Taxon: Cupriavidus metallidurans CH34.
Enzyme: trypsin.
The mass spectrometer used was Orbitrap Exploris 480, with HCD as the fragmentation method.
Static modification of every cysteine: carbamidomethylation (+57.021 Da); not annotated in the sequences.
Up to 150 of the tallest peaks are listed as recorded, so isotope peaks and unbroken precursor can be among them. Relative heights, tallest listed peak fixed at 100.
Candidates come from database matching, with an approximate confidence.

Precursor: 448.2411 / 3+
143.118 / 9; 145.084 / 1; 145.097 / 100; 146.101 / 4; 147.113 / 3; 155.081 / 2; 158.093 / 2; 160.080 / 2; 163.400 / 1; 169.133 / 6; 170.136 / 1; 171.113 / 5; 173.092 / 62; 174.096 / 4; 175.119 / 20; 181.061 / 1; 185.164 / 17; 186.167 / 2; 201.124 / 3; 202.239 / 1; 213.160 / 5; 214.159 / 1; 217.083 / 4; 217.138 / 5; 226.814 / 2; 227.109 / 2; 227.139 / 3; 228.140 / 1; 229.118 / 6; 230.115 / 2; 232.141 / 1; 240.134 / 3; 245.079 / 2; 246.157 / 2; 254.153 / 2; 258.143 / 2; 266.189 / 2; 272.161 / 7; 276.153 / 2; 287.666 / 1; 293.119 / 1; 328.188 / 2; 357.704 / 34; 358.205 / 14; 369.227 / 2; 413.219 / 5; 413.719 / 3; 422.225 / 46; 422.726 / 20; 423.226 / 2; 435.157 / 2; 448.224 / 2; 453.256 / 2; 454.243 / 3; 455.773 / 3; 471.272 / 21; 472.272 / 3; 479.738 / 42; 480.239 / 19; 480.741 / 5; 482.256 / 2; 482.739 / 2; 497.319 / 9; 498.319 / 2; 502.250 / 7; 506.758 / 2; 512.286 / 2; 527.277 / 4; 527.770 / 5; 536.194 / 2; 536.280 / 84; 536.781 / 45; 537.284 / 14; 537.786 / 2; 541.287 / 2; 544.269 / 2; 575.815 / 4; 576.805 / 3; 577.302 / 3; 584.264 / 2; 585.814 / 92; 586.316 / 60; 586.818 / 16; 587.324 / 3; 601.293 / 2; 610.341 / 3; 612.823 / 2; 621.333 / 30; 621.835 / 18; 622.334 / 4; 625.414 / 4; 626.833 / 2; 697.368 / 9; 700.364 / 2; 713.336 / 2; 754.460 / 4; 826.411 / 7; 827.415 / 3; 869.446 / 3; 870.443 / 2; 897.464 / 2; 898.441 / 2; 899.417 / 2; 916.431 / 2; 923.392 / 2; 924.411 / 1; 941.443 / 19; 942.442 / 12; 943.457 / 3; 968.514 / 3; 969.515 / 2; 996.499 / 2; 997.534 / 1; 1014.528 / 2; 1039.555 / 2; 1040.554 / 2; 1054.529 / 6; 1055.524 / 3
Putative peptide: TAVLDESRPQAR
Estimated probability: 99%
Elemental formula: C55H95N19O20
Monoisotopic mass: 1341.7001 Da
Backbone bonds with an ion: 9 of 11
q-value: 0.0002
Organism: Cupriavidus metallidurans
Explained peaks: y1 +R = 175.12; y2 +A = 246.16; y4 +PQ = 471.27; y6++ +SR = 357.70; y7++ +E = 422.23; y8++ +D = 479.74; y9++ +L = 536.28; y10++ +V = 585.81; y11++ +A = 621.33; b2 +TA = 173.09; b3 +V = 272.16; y1-NH3 = 158.09; y4-H2O = 453.26; y4-NH3 = 454.24; y5-NH3 = 610.34; y6-NH3 = 697.37; y7-NH3 = 826.41; y7-H2O++ = 413.22; y8-NH3 = 941.44; y9-NH3 = 1054.53; y9-H2O++ = 527.28; y9-NH3++ = 527.77; y10-H2O++ = 576.81; y10-NH3++ = 577.30; y11-NH3++ = 612.82; b2-H2O = 155.08; b5-H2O = 482.26; a2 = 145.10; AV-CO internal = 143.12; AV internal = 171.11; VL-CO internal = 185.16; LD-CO internal = 201.12; VL internal = 213.16; ES internal = 217.08; LD internal = 229.12; DE internal = 245.08; VLD internal = 328.19; a2 isotope = 146.10; b2 isotope = 174.10; VL-CO internal isotope = 186.17; y6++ isotope = 358.21; y7-H2O++ isotope = 413.72; y7++ isotope = 422.73; y7++ 2nd isotope = 423.23; y4 isotope = 472.27; y8++ isotope = 480.24; y8++ 2nd isotope = 480.74; y9++ isotope = 536.78; y9++ 2nd isotope = 537.28; y9++ 3rd isotope = 537.79; y10++ isotope = 586.32; y10++ 2nd isotope = 586.82; y10++ 3rd isotope = 587.32; y11++ isotope = 621.84; y11++ 2nd isotope = 622.33; y7-NH3 isotope = 827.42; y8-NH3 isotope = 942.44; y9-NH3 isotope = 1055.52